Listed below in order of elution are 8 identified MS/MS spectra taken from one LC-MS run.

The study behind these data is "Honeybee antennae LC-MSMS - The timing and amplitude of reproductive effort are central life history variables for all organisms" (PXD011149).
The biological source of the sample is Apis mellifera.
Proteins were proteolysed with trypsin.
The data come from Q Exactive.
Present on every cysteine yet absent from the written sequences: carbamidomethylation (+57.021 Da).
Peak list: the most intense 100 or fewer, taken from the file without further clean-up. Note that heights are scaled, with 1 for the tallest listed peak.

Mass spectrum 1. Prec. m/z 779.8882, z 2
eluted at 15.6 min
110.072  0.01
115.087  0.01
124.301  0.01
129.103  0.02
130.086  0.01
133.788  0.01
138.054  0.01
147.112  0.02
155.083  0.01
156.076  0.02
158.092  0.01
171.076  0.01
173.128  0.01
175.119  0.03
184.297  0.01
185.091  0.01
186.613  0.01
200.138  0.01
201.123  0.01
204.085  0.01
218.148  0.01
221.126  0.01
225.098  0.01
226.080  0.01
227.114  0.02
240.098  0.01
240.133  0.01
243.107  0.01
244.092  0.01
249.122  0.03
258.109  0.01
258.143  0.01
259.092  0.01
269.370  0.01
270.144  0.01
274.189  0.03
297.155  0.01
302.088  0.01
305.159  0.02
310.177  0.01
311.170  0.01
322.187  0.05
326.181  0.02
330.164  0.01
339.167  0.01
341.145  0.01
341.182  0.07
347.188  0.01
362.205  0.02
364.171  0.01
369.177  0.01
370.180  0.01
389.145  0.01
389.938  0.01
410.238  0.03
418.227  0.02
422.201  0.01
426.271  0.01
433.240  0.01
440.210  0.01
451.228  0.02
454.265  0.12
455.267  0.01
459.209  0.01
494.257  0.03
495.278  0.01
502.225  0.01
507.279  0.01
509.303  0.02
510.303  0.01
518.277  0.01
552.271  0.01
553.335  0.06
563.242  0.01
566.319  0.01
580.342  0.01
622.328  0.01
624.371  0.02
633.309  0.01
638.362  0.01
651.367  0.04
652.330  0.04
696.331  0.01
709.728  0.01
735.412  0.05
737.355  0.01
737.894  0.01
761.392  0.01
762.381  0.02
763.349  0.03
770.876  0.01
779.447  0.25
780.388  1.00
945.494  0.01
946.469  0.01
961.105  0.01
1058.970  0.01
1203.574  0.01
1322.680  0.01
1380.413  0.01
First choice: QNLEQANKDLEEK (prob. 90%)
Elemental formula: C64H107N19O26
Explained intensity: 5%
Backbone bonds with an ion: 7 of 12
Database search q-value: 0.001
Neutral mass: 1557.762 Da
Fragment matches: 129.103 -> y1-H2O+, 130.086 -> y1-NH3+, 147.112 -> y1+, 225.098 -> b2-H2O+, 226.080 -> b2-NH3+, 243.107 -> b2+, 258.143 -> y2-H2O+, 339.167 -> b3-NH3+, 518.277 -> y4+, 633.309 -> y5+, 761.392 -> y6+, 770.876 -> p-H2O++, 946.469 -> y8+, 1203.574 -> y10+

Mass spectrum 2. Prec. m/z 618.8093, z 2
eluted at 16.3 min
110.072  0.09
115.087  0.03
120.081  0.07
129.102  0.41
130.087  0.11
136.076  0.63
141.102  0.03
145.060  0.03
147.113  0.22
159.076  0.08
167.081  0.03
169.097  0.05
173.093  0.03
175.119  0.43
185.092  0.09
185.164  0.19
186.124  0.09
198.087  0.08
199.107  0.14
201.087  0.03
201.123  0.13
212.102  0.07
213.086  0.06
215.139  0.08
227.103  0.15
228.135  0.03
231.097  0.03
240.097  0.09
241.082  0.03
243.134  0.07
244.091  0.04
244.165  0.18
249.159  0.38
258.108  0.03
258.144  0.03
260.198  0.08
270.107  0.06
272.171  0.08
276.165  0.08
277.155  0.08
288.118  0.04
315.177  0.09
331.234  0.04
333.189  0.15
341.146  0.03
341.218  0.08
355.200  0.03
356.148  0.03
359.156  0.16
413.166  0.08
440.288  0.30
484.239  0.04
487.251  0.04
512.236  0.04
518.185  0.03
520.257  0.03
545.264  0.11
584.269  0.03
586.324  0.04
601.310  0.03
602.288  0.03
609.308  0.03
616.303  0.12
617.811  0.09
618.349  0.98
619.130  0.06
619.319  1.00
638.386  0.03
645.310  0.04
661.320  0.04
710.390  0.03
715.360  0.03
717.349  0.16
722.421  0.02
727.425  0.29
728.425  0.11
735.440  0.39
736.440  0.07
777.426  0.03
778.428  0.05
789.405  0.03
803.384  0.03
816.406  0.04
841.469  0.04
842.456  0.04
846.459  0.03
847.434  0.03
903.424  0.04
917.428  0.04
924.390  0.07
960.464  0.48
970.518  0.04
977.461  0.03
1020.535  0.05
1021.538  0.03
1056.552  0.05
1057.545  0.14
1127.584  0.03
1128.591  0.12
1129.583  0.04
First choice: YLGSTEVDQPK (prob. 99%)
Elemental formula: C54H85N13O20
Explained intensity: 25%
Backbone bonds with an ion: 7 of 10
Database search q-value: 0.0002
Neutral mass: 1235.604 Da
Fragment matches: 129.102 -> y1-H2O+, 130.087 -> y1-NH3+, 136.076 -> imm Y, 147.113 -> y1+, 244.165 -> y2+, 249.159 -> a2+, 258.144 -> int. LGS, 277.155 -> b2+, 341.146 -> int. DQP, 355.200 -> y3-NH3+, 487.251 -> y4+, 586.324 -> y5+, 715.360 -> y6+, 816.406 -> y7+, 960.464 -> y9+
Likely interfering peptide: VIPEEGVASQNPNNVKR, charge 3, m/z 617.66; its peaks: 175.119 -> y1+, 727.425 -> y6+, 841.469 -> y7+, 1056.552 -> y9+, 1127.584 -> y10+

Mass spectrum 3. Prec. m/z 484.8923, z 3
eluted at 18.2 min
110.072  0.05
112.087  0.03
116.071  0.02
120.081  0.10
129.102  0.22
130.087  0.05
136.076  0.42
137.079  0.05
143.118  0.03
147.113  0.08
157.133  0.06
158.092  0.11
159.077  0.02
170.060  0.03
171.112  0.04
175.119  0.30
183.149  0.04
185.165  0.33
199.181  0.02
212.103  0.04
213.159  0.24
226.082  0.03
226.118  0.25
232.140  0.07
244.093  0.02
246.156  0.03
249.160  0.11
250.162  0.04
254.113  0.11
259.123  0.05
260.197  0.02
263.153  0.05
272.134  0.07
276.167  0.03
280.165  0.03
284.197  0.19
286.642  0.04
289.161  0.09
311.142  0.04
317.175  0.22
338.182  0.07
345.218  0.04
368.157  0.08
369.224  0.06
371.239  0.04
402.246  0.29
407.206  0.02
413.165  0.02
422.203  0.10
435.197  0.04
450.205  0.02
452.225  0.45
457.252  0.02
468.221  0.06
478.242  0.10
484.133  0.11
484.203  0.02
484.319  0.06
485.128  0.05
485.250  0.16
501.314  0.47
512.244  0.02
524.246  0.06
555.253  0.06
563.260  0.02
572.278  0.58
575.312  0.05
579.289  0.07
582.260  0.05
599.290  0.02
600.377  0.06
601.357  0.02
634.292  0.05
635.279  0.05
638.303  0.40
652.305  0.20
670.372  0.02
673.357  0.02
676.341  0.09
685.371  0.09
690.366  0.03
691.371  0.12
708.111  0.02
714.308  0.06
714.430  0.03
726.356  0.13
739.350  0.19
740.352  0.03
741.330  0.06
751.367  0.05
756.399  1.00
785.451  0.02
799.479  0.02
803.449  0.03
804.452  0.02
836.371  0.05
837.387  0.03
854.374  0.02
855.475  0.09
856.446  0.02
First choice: KNAGNNDTWYNR (prob. 99%)
Elemental formula: C61H89N21O21
Explained intensity: 27%
Backbone bonds with an ion: 6 of 11
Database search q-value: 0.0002
Neutral mass: 1451.655 Da
Fragment matches: 112.087 -> imm R-NH3, 136.076 -> imm Y, 137.079 -> imm Y M+1, 158.092 -> y1-NH3+, 175.119 -> y1+, 226.118 -> b2-NH3+, 272.134 -> y2-NH3+, 289.161 -> y2+, 311.142 -> y4-NH3++, 435.197 -> y3-NH3+, 452.225 -> y3+, 468.221 -> b5-NH3+, 582.260 -> b6-NH3+, 599.290 -> b6+, 638.303 -> y4+, 714.308 -> b7+, 739.350 -> y5+, 740.352 -> y5+ M+1, 836.371 -> y6-H2O+, 854.374 -> y6+
Likely interfering peptide: ENFTAMTR, charge 2, m/z 485.23; its peaks: 244.093 -> b2+, 276.167 -> y2+, 407.206 -> y3+, 478.242 -> y4+, 579.289 -> y5+, 726.356 -> y6+

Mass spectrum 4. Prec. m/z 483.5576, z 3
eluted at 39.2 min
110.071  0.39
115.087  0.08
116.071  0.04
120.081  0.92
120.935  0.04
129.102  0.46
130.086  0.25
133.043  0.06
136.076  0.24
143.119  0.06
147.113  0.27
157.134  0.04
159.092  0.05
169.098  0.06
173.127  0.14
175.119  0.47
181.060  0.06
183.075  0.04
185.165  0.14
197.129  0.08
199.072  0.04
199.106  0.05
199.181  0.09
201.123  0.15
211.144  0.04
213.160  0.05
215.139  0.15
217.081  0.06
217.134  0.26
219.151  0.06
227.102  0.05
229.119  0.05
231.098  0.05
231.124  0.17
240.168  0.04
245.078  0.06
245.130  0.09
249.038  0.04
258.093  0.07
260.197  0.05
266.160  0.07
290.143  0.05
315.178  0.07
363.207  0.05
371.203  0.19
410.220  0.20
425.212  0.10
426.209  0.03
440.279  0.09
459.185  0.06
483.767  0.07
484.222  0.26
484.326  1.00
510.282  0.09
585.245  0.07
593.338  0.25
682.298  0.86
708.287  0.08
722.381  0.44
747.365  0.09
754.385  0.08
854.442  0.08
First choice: KHPFPCPCSYR (prob. 99%)
Elemental formula: C64H93N19O16S2
Explained intensity: 33%
Backbone bonds with an ion: 6 of 10
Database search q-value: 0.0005
Neutral mass: 1447.651 Da
Fragment matches: 110.071 -> imm H, 120.081 -> imm F, 133.043 -> imm C(cam), 136.076 -> imm Y, 175.119 -> y1+, 266.160 -> b2+, 425.212 -> y3+, 510.282 -> b4+, 585.245 -> y4+, 682.298 -> y5+

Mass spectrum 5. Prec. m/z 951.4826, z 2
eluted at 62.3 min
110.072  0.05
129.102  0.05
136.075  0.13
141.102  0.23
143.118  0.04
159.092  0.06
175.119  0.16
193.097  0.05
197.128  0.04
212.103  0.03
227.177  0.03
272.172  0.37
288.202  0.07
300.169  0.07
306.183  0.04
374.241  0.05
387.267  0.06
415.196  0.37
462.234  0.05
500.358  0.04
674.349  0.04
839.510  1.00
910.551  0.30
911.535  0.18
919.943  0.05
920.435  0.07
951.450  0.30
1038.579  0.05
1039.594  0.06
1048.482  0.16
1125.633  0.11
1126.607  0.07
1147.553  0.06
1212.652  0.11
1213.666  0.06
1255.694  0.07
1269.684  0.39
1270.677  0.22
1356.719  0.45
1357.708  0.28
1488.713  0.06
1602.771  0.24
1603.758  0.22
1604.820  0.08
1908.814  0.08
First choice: IWDMSGSSQAPNQLVLR (prob. 99%)
Elemental formula: C82H132N24O26S
Explained intensity: 60%
Backbone bonds with an ion: 12 of 16
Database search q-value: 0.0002
Neutral mass: 1900.951 Da
Fragment matches: 159.092 -> imm W, 175.119 -> y1+, 212.103 -> int. PN, 272.172 -> a2+, 288.202 -> y2+, 300.169 -> b2+, 387.267 -> y3+, 415.196 -> b3+, 500.358 -> y4+, 839.510 -> y7+, 910.551 -> y8+, 1125.633 -> y10+, 1212.652 -> y11+, 1269.684 -> y12+, 1270.677 -> y12+ M+1, 1356.719 -> y13+, 1602.771 -> y15+

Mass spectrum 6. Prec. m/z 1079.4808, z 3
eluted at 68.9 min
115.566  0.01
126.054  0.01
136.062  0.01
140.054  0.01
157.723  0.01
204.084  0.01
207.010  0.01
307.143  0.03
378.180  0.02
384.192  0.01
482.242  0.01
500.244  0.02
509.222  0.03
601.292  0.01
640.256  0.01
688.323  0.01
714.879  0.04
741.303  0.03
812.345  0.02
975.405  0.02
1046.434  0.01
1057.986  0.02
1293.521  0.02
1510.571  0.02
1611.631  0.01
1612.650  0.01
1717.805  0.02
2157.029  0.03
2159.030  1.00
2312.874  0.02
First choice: ASNNLTSPNNIVTGGSVTSESCAYATMMACK (prob. 90%)
Elemental formula: C130H214N38O50S4
Explained intensity: 17%
Backbone bonds with an ion: 12 of 30
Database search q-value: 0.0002
Neutral mass: 3235.421 Da
Fragment matches: 307.143 -> y2+, 378.180 -> y3+, 482.242 -> b5-H2O+, 500.244 -> b5+, 509.222 -> y4+, 601.292 -> b6+, 640.256 -> y5+, 688.323 -> b7+, 741.303 -> y6+, 812.345 -> y7+, 975.405 -> y8+, 1046.434 -> y9+, 1293.521 -> y11+

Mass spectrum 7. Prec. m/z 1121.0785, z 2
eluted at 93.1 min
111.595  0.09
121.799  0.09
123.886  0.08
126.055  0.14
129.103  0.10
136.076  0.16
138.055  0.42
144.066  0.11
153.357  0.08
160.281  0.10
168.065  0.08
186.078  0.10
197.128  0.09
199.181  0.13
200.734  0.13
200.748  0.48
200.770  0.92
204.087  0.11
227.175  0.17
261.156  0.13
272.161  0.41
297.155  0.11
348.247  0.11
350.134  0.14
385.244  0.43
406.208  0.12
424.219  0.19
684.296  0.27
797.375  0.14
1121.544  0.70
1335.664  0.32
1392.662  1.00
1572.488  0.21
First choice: ILTGLSTYGPAQELLMEYNK (prob. 90%)
Elemental formula: C101H161N23O32S
Explained intensity: 47%
Backbone bonds with an ion: 8 of 19
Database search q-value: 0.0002
Neutral mass: 2240.142 Da
Fragment matches: 129.103 -> y1-H2O+, 136.076 -> imm Y, 199.181 -> a2+, 227.175 -> b2+, 261.156 -> y2+, 272.161 -> int. LTG, 297.155 -> int. PAQ, 385.244 -> b4+, 406.208 -> y3-H2O+, 424.219 -> y3+, 684.296 -> y5+, 797.375 -> y6+, 1335.664 -> y11+, 1392.662 -> y12+

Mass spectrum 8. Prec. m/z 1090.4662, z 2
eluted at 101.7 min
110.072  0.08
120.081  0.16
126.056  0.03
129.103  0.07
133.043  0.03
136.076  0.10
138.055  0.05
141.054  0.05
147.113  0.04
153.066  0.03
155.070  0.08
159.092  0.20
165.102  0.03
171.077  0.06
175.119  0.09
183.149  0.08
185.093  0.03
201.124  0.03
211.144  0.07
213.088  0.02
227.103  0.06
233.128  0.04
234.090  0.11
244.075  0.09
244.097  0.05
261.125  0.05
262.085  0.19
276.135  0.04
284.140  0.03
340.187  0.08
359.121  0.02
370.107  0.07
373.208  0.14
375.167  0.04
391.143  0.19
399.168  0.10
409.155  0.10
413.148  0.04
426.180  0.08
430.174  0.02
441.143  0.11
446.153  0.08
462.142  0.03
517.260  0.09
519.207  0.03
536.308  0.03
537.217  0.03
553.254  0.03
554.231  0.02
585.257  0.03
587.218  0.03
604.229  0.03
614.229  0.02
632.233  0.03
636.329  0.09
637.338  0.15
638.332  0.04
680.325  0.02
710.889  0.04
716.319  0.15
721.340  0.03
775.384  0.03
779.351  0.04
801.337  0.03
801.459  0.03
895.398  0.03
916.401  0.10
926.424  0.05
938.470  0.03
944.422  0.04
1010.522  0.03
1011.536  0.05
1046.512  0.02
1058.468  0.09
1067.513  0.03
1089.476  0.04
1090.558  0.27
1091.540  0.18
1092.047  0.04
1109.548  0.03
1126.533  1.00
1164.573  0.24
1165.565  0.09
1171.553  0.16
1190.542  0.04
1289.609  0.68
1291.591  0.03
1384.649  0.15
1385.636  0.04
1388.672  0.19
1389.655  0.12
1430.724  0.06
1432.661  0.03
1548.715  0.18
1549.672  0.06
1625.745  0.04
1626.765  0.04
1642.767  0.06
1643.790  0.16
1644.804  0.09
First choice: SDQDWCVYPLAEYFACR (prob. 99%)
Elemental formula: C97H134N24O30S2
Explained intensity: 36%
Backbone bonds with an ion: 9 of 16
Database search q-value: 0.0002
Neutral mass: 2178.918 Da
Fragment matches: 120.081 -> imm F, 133.043 -> imm C(cam), 136.076 -> imm Y, 159.092 -> imm W, 175.119 -> y1+, 359.121 -> int. DQD, 430.174 -> int. QDW, 446.153 -> b4+, 462.142 -> int. DWC, 553.254 -> y4+, 632.233 -> b5+, 716.319 -> y5+, 916.401 -> y7+, 1126.533 -> y9+, 1289.609 -> y10+, 1388.672 -> y11+, 1548.715 -> y12+